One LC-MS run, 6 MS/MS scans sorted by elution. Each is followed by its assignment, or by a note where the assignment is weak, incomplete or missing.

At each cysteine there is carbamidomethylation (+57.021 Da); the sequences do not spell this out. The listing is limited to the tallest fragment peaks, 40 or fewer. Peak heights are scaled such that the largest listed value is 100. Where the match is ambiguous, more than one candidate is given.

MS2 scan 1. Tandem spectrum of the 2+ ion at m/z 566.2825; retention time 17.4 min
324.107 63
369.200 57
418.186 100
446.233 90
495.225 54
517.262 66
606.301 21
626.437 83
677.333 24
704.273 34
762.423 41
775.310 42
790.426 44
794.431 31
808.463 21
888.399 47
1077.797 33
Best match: RS[Phospho]PPADAIPK, 90%
PTMs: phosphorylation on S2
Chemical formula: C46H79N14O17P
Error: +1.7 ppm
Intensity explained: 35%
Protein: Regulator of chromosome condensation (RCC1, P18754)
Interpreted peaks:
324.107 63 b2
369.200 57 none
418.186 100 none
446.233 90 none
495.225 54 none
517.262 66 none
606.301 21 b6-H3PO4
626.437 83 none
677.333 24 b7-H3PO4
704.273 34 b6
762.423 41 none
775.310 42 b7
790.426 44 b8-H3PO4
794.431 31 none
808.463 21 y8
888.399 47 b8
1077.797 33 none

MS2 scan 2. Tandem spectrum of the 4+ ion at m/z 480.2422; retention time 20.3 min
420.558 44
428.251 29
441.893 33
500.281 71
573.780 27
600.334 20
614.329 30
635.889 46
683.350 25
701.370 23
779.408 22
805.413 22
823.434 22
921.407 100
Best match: SGPKPFSAPKPQTS[Phospho]PSPK, 70%; or SGPKPFSAPKPQT[Phospho]SPSPK, 15%
Protein: Adenylyl cyclase-associated protein 1 (CAP1, Q01518)
Interpreted peaks, assuming the first:
420.558 44 none
428.251 29 y4
441.893 33 none
500.281 71 none
573.780 27 y10++
600.334 20 none
614.329 30 b6
635.889 46 none
683.350 25 b7-H2O
701.370 23 b7
779.408 22 none
805.413 22 none
823.434 22 y8-H3PO4
921.407 100 y8

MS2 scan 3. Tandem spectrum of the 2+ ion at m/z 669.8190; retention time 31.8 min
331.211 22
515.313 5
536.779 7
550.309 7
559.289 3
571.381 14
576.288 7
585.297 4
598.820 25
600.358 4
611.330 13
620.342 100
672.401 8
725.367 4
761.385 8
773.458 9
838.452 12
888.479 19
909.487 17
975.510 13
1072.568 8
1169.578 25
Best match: VS[Phospho]PSDTTPLVSR, 90%
PTMs: phosphorylation on S2
Chemical formula: C53H92N15O23P
Error: +0.5 ppm
Intensity explained: 19%
Protein: Chromodomain-helicase-DNA-binding protein 8 (CHD8, Q9HCK8)
Interpreted peaks:
331.211 22 none
515.313 5 none
536.779 7 y10++
550.309 7 none
559.289 3 none
571.381 14 none
576.288 7 none
585.297 4 none
598.820 25 none
600.358 4 none
611.330 13 none
620.342 100 none
672.401 8 y6
725.367 4 none
761.385 8 none
773.458 9 y7
838.452 12 none
888.479 19 y8
909.487 17 none
975.510 13 y9
1072.568 8 y10
1169.578 25 none

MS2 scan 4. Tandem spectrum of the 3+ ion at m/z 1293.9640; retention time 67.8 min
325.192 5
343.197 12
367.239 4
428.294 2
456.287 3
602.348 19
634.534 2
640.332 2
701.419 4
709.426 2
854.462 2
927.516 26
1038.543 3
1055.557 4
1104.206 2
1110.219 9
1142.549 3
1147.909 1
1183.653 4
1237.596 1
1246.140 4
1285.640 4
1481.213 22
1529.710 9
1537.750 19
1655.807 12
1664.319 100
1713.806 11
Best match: ASAILPGVLGSETLSNEVFQES[Phospho]EEEKQPEVPSSLAK, 30%; or ASAILPGVLGSETLS[Phospho]NEVFQESEEEKQPEVPSSLAK, 25%; or ASAILPGVLGS[Phospho]ETLSNEVFQESEEEKQPEVPSSLAK, 20%; or ASAILPGVLGSET[Phospho]LSNEVFQESEEEKQPEVPSSLAK, 15%
Protein: Protein Niban 1 (NIBAN1, Q9BZQ8)
Interpreted peaks, assuming the first:
325.192 5 b4-H2O
343.197 12 b4
367.239 4 none
428.294 2 none
456.287 3 b5
602.348 19 y6
634.534 2 none
640.332 2 none
701.419 4 y7
709.426 2 b8
854.462 2 none
927.516 26 y9
1038.543 3 y10-NH3
1055.557 4 y10
1104.206 2 none
1110.219 9 none
1142.549 3 none
1147.909 1 none
1183.653 4 y11
1237.596 1 none
1246.140 4 none
1285.640 4 none
1481.213 22 none
1529.710 9 y27++
1537.750 19 none
1655.807 12 none
1664.319 100 none
1713.806 11 none

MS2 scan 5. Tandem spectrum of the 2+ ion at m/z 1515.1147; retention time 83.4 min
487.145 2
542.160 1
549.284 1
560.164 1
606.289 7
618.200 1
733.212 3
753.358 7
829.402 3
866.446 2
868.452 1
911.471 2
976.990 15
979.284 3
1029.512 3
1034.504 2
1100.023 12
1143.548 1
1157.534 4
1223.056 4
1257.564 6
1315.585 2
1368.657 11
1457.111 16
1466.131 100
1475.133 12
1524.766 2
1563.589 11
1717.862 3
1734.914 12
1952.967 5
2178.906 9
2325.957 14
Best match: [Acetyl]-MEDS[Phospho]MDMDMSPLRPQNYLFGCELK, 99%
PTMs: acetylation on the N-terminus and phosphorylation on S4
Chemical formula: C124H194N31O45PS5
Error: -1.2 ppm
Intensity explained: 86%
Protein: Nucleophosmin (NPM1, P06748)
Interpreted peaks:
487.145 2 b4-H3PO4
542.160 1 none
549.284 1 none
560.164 1 none
606.289 7 y5
618.200 1 none
733.212 3 b6-H3PO4
753.358 7 y6
829.402 3 none
866.446 2 y7
868.452 1 none
911.471 2 y15++
976.990 15 y16++
979.284 3 b8-H3PO4
1029.512 3 y8
1034.504 2 y17++
1100.023 12 y18++
1143.548 1 y9
1157.534 4 y19++
1223.056 4 y20++
1257.564 6 y21-H3PO4++
1315.585 2 none
1368.657 11 y11
1457.111 16 none
1466.131 100 prec-H3PO4++
1475.133 12 none
1524.766 2 y12
1563.589 11 b13-H3PO4
1717.862 3 y14-NH3
1734.914 12 y14
1952.967 5 y16
2178.906 9 b18-H3PO4
2325.957 14 b19-H3PO4

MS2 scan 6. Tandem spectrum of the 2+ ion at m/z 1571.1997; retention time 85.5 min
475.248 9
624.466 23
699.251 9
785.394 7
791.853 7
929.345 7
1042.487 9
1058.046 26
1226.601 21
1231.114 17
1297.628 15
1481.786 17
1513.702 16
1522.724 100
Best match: [Acetyl]-SDLEDDET[Phospho]PQLSAHALAALQEFYAEQK, 70%; or [Acetyl]-S[Phospho]DLEDDETPQLSAHALAALQEFYAEQK, 20%
Protein: EEF1A lysine methyltransferase 1 (EEF1AKMT1, Q8WVE0)
Interpreted peaks, assuming the first:
475.248 9 y4
624.466 23 none
699.251 9 b6-H2O
785.394 7 y6
791.853 7 none
929.345 7 b8-H3PO4
1042.487 9 y8
1058.046 26 y19++
1226.601 21 y10
1231.114 17 none
1297.628 15 y11
1481.786 17 y13
1513.702 16 none
1522.724 100 none

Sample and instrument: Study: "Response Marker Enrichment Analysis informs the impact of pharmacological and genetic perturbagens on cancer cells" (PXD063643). The specimen is from Homo sapiens. Sample conditions: strain: HL-60; material: acute myeloid leukaemia cell line cells; health: acute myeloid leukaemia; extract: phosphopeptide enrichment (TiO2). Digestion protease: trypsin. Measured on Q Exactive.